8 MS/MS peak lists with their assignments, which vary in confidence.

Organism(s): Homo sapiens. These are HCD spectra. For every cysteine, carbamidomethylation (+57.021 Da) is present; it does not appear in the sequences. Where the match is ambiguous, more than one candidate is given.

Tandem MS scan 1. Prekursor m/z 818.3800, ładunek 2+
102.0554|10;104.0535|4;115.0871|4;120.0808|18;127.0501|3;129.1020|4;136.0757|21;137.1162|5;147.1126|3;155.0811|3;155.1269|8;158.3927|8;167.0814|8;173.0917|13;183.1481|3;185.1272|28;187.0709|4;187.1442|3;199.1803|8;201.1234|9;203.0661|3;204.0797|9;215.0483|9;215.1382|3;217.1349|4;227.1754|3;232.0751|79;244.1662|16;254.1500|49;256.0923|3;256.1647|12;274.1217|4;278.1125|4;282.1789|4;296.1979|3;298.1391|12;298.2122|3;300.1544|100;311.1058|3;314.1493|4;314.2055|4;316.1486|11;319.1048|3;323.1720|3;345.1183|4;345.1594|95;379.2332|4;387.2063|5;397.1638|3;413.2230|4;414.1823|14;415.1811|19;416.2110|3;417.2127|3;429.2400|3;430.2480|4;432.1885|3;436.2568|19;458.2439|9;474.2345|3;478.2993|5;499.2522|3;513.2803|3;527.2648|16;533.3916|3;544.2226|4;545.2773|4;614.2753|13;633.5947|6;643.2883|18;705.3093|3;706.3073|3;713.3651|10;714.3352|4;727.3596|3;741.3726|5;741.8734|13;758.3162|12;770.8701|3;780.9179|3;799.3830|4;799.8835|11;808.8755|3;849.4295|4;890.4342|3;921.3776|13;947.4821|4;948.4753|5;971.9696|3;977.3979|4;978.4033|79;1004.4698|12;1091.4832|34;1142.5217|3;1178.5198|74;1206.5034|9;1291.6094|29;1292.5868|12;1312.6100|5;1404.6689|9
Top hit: ACLISLGYDIGNDPQ
P(correct): 45%
Not ruled out: LACLSEEGNEIESGK (confidence 10%)
More than one sequence is compatible with the scan.
Peak labels, taking the likeliest candidate:
345.1594: b3+
232.0751: b2+
978.4033: y9+
1178.5198: y11+
1091.4832: y10+
1291.6094: y12+
136.0757: immonium Y
643.2883: y6+
527.2648: b5-H2O+
921.3776: y8+
758.3162: y7+
1404.6689: y13+
458.2439: b4+
204.0797: a2+
387.2063: internal CLI
545.2773: b5+
430.2480: a4+
314.2055: internal LIS
474.2345: internal CLIS
296.1979: internal LIS-H2O

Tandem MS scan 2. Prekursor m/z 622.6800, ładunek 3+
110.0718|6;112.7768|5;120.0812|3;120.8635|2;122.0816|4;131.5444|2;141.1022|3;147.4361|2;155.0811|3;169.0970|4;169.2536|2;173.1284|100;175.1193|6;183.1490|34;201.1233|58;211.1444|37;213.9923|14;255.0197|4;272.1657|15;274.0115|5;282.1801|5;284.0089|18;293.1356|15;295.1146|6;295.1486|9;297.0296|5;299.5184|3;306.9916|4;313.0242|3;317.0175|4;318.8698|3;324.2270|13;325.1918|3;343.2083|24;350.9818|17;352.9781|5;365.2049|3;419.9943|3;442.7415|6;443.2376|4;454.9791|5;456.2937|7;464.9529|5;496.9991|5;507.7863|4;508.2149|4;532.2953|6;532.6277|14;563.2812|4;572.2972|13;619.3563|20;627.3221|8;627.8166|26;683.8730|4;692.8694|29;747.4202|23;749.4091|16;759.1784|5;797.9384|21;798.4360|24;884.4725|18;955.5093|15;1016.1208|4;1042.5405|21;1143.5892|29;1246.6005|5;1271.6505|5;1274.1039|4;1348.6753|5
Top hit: SLAPLLQTSAHQYLAPR
P(correct): 99%
Error: +1.2 ppm | Taxon: Homo sapiens | Order not shown by the fragments: S1-L2
Peak labels:
173.1284: a2+
201.1233: b2+
211.1444: internal PL
183.1490: internal PL-CO
1143.5892: y10+
692.8694: y12++
627.8166: y11-NH3++
343.2083: y3+
798.4360: b15++ 13C
747.4202: y6+
1042.5405: y9+
797.9384: b15++
619.3563: y5+
884.4725: y7+
749.4091: y13++
955.5093: y8+
572.2972: y10++
324.2270: internal PLL
627.3221: y11-H2O++
456.2937: y4+
175.1193: y1+
442.7415: y7++
532.2953: y14+++
110.0718: immonium H
1271.6505: y11+
282.1801: internal LAP
683.8730: y12-H2O++
169.0970: internal AP
141.1022: internal AP-CO

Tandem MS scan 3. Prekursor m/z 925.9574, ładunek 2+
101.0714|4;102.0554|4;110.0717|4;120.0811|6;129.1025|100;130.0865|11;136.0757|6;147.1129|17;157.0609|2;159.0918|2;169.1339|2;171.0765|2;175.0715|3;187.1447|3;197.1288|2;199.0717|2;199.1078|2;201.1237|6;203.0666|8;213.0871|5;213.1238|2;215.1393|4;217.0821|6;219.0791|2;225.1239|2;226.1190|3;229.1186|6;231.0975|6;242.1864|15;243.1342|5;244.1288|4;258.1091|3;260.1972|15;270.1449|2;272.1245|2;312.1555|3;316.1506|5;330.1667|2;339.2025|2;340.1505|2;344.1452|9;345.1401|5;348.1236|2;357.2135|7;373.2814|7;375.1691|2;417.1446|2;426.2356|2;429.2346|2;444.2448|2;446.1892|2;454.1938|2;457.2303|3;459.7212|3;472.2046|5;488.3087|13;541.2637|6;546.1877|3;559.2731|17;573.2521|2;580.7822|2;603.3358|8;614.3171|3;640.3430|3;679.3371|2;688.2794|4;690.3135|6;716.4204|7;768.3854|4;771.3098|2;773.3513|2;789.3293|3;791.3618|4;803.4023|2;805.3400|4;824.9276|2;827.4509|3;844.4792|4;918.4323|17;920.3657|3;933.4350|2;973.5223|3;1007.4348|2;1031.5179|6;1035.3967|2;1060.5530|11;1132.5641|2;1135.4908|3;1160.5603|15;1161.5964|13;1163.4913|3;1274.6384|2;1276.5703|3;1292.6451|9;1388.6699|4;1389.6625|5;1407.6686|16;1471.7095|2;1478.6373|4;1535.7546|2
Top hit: SDLKDMTSEQLDDILK
P(correct): 99%
Error: +1.3 ppm | Taxon: Homo sapiens | Order not shown by the fragments: S1-D2
Peak labels:
129.1025: y1-H2O+
559.2731: b5+
147.1129: y1+
1407.6686: y12+
260.1972: y2+
242.1864: y2-H2O+
488.3087: y4+
1161.5964: y10+
1060.5530: y9+
130.0865: y1-NH3+
344.1452: internal LDD
1292.6451: y11+
603.3358: y5+
203.0666: b2+
716.4204: y6+
373.2814: y3+
357.2135: internal DLK
541.2637: b5-H2O+
690.3135: b6+
1389.6625: y12-H2O+
345.1401: internal SEQ
472.2046: internal QLDD
316.1506: b3+
768.3854: y13++
102.0554: immonium E
844.4792: y7+
791.3618: b7+
1478.6373: b13+
101.0714: immonium Q
175.0715: a2+
973.5223: y8+
827.4509: y7-NH3+
1135.4908: b10+
457.2303: internal LDDI
773.3513: b7-H2O+
375.1691: internal KDM
1007.4348: b9+
444.2448: b4+
426.2356: b4-H2O+
1274.6384: y11-H2O+
446.1892: internal TSEQ
824.9276: y14++
1535.7546: y13+
348.1236: internal DMT

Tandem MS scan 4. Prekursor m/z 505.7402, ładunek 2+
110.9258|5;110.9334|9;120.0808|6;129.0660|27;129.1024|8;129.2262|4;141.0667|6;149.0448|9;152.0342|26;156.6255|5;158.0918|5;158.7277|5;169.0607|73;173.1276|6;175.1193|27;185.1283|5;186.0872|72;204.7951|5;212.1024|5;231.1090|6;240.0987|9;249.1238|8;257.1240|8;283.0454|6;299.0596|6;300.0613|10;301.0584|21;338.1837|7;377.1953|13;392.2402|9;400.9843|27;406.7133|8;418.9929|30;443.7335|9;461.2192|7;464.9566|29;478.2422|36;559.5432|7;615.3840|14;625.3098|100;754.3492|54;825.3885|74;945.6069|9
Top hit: GQAEFTAMR
P(correct): 99%
Error: +0.7 ppm | Order not shown by the fragments: G1-Q2, A7-M8
Peak labels:
625.3098: y5+
825.3885: y7+
169.0607: b2-NH3+
186.0872: b2+
754.3492: y6+
478.2422: y4+
175.1193: y1+
377.1953: y3+
240.0987: b3-NH3+
257.1240: b3+
249.1238: internal FT
461.2192: y4-NH3+
231.1090: y4-NH3++
120.0808: immonium F
158.0918: a2+

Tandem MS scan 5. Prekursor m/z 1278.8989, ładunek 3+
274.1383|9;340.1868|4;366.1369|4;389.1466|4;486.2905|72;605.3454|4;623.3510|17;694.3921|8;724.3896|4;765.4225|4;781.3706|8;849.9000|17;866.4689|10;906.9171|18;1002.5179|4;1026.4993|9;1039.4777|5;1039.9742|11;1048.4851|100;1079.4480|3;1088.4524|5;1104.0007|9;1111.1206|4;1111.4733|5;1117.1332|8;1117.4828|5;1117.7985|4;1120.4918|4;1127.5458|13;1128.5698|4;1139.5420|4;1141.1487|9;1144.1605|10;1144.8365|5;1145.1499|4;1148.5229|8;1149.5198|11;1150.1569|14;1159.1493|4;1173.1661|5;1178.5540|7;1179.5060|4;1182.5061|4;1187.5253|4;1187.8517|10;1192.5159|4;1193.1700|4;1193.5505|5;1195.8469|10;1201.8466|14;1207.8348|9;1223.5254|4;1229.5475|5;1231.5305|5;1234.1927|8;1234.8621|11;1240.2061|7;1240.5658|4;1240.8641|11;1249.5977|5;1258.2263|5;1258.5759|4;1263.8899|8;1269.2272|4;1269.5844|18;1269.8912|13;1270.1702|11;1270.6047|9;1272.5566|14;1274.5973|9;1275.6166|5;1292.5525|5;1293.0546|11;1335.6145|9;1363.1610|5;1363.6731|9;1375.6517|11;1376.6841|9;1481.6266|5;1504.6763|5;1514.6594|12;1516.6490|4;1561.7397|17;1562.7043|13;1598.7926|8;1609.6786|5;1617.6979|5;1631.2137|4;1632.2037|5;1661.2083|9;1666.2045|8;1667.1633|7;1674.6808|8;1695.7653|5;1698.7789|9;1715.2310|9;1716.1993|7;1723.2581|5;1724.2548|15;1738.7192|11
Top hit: LCGCYSVSSVLPGCAQPWNHGETFTCTAAHPELK
P(correct): 90%
Error: -8.1 ppm | Order not shown by the fragments: L1-Q16, P17-W18, G21-E22, P31-K34
Peak labels:
1048.4851: y18++
486.2905: y4+
906.9171: y16++
623.3510: y5+
1561.7397: y14+
849.9000: y15++
1272.5566: b23-NH3++
1127.5458: y10+
1039.9742: y18-NH3++
1375.6517: y12+
866.4689: y8+
1104.0007: y19-NH3++
1026.4993: y9+
1715.2310: b31-NH3++
1274.5973: y11+
1698.7789: y15+
274.1383: internal SVS
781.3706: y14++
1666.2045: b30-H2O++
694.3921: y6+
1039.4777: y18-H2O++
765.4225: y7+
605.3454: y5-H2O+
340.1868: internal PEL

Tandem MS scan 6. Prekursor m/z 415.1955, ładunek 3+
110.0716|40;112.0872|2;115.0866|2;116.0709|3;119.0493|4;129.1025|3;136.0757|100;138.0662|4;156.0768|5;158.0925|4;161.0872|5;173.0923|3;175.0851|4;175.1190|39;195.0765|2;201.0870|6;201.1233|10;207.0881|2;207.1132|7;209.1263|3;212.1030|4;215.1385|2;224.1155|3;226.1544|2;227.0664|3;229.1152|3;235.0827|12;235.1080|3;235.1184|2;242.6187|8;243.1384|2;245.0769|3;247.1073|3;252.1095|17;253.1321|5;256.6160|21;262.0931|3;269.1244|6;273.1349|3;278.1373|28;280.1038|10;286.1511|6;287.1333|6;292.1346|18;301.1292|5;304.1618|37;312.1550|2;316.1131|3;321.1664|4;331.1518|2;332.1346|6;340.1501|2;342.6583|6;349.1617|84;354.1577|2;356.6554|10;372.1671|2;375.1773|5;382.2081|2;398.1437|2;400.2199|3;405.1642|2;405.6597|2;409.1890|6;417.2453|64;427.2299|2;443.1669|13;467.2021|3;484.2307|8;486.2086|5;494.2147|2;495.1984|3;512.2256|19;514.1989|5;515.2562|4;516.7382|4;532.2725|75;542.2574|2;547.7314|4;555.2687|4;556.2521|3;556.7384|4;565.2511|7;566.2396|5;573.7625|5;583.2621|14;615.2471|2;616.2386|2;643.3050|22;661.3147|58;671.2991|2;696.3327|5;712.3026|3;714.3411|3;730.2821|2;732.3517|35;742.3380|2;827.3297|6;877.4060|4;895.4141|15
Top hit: PNHYAEDLER
P(correct): 99%
Error: +1.4 ppm | Taxon: Homo sapiens | Order not shown by the fragments: none
Peak labels:
136.0757: immonium Y
349.1617: b3+
532.2725: y4+
417.2453: y3+
661.3147: y5+
110.0716: immonium H
175.1190: y1+
304.1618: y2+
732.3517: y6+
643.3050: y5-H2O+
256.6160: b4++
512.2256: b4+
292.1346: b5++
252.1095: internal NH
895.4141: y7+
583.2621: b5+
356.6554: b6++
484.2307: a4+
565.2511: b5-H2O+
207.1132: internal YA-CO
287.1333: y2-NH3+
332.1346: b3-NH3+
409.1890: parent-H2O+++
286.1511: y2-H2O+
827.3297: b7+
201.0870: internal AE
301.1292: internal HY
566.2396: b5-NH3+
573.7625: y9++
486.2086: internal NHYA
212.1030: b2+
321.1664: a3+
158.0925: y1-NH3+
516.7382: y8++
555.2687: a5+
175.0851: b3++
877.4060: y7-H2O+
273.1349: internal HY-CO
712.3026: b6+
173.0923: internal AE-CO
714.3411: y6-H2O+
224.1155: internal NH-CO
235.1080: internal YA
245.0769: internal ED
209.1263: y3++
316.1131: internal AED
400.2199: y3-NH3+
495.1984: b4-NH3+
227.0664: internal ED-H2O
494.2147: b4-H2O+
405.6597: b7-NH3++
405.1642: b7-H2O++
331.1518: b3-H2O+
112.0872: immonium R-NH3
195.0765: b2-NH3+
372.1671: internal HYA

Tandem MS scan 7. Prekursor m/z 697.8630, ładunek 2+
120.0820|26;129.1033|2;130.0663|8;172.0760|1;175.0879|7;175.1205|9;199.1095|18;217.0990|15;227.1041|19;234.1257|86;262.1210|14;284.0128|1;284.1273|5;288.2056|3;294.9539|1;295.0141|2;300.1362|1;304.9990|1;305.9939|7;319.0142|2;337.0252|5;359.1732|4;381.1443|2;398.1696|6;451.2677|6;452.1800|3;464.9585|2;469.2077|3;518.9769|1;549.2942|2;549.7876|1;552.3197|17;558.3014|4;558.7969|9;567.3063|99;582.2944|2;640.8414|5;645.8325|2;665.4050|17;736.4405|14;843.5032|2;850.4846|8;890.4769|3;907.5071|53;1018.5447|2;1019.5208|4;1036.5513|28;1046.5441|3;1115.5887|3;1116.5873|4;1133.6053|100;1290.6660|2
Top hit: NFPEGNALTYIR
P(correct): 99%
Error: +8.9 ppm | Taxon: Homo sapiens | Order not shown by the fragments: none
Peak labels:
1133.6053: y10+
567.3063: y10++
234.1257: a2+
907.5071: y8+
1036.5513: y9+
120.0820: immonium F
227.1041: internal PE
199.1095: internal PE-CO
665.4050: y5+
552.3197: y4+
736.4405: y6+
262.1210: b2+
558.7969: y10-NH3++
175.1205: y1+
850.4846: y7+
451.2677: y3+
398.1696: internal PEGN
640.8414: y11++
284.1273: internal PEG
1116.5873: y10-NH3+
558.3014: y10-H2O++
1019.5208: y9-NH3+
359.1732: b3+
288.2056: y2+
1115.5887: y10-H2O+
469.2077: internal PEGNA
890.4769: y8-NH3+
582.2944: internal PEGNAL
1018.5447: y9-H2O+

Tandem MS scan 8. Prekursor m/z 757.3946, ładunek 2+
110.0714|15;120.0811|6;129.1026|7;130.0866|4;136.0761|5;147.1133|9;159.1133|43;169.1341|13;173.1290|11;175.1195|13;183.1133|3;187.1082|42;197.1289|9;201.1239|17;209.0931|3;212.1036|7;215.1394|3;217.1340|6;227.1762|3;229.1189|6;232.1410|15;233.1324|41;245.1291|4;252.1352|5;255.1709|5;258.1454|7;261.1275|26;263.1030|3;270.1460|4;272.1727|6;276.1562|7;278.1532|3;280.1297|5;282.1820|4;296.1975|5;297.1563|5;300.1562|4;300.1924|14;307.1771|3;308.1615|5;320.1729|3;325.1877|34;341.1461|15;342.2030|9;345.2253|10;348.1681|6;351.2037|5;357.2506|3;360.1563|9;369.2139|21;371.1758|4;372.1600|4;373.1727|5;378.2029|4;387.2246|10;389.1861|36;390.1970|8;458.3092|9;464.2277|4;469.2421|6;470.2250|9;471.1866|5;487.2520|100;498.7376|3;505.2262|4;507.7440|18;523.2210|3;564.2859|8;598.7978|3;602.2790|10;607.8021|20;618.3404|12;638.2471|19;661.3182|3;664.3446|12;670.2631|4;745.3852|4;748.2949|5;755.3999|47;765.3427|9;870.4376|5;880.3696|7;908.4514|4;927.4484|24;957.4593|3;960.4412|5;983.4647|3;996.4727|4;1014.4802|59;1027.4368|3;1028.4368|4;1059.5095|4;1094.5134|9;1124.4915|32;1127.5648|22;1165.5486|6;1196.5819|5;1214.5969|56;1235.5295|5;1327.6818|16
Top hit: SVISLSGDHCIIGR
P(correct): 99%
Error: +1.8 ppm | Taxon: Homo sapiens | Order not shown by the fragments: S1-V2, G7-D8
Peak labels:
1014.4802: y9+
1214.5969: y11+
755.3999: y6+
159.1133: a2+
187.1082: b2+
927.4484: y8+
1127.5648: y10+
369.2139: b4-H2O+
607.8021: y11++
507.7440: y9++
201.1239: internal IS
1327.6818: y12+
232.1410: y2+
110.0714: immonium H
300.1924: b3+
175.1195: y1+
618.3404: y5+
664.3446: y12++
173.1290: internal IS-CO
345.2253: y3+
387.2246: b4+
458.3092: y4+
564.2859: y10++
258.1454: internal LSG
1196.5819: y11-H2O+
373.1727: internal LSGD
464.2277: y8++
282.1820: b3-H2O+
996.4727: y9-H2O+
498.7376: y9-H2O++
598.7978: y11-H2O++
183.1133: internal IS-H2O
227.1762: internal II